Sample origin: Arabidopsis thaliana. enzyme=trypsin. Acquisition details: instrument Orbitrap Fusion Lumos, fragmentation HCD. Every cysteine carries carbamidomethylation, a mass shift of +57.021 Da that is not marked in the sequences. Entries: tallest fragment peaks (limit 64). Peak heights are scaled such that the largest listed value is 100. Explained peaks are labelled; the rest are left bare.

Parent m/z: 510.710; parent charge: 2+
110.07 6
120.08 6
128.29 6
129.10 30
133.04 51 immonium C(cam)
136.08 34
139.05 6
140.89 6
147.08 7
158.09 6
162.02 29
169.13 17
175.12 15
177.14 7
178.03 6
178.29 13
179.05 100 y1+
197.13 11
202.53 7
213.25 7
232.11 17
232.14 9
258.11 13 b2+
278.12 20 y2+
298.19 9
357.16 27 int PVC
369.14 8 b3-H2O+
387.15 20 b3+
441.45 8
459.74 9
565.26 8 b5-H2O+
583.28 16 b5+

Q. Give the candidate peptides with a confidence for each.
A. QEEPVCVC (99%)

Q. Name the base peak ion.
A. The ion y1+ gives the peak at m/z 179.05; it corresponds to the last residue (C), charge 1+.

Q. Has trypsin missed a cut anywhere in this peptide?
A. Zero missed sites.

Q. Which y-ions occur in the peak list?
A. y1 and y2.